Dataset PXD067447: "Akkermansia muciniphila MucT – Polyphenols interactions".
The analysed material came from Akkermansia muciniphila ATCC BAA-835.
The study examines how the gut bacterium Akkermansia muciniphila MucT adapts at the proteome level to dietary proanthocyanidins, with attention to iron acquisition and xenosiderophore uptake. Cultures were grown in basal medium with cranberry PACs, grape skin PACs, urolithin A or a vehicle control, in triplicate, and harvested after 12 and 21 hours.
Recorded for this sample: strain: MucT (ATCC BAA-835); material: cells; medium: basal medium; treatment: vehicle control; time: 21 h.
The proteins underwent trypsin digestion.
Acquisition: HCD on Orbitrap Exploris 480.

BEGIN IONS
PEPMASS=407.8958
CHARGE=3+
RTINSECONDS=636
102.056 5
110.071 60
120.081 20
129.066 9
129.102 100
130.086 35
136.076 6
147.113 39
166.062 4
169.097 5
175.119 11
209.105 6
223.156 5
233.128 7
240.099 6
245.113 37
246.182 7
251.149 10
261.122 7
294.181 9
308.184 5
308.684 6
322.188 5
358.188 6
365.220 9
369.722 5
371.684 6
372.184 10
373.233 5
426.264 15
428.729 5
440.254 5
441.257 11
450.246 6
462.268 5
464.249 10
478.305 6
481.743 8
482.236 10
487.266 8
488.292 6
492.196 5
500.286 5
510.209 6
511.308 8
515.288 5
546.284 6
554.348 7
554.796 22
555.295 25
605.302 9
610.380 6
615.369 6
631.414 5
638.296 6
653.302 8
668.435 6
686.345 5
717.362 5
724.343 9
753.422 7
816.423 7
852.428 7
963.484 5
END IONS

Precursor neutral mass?
Take the m/z, subtract 1.00728, multiply what remains by 3, and you get 1220.666 Da.

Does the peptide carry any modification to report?
No, there is none to report.

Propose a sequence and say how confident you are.
LKQTLKECMK
Match probability: 99%

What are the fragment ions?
{"y1-H2O+": 129.102, "y1+": 147.113, "y1-NH3+": 130.086, "y9++ M+1": 555.295, "y9++": 554.796, "b8-NH3++": 464.249, "y8-NH3++": 482.236, "y8-H2O++": 481.743, "y2-NH3+": 261.122, "y7+": 852.428, "y4+": 510.209, "y9-NH3++": 546.284, "y5+": 638.296, "Imm-E": 102.056, "y4-H2O+": 492.196}

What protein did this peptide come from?
DNA polymerase III, delta subunit (Amuc_0811, B2UQA9), residues 353 to 362.

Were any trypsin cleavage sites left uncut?
2, located after K2 and K6.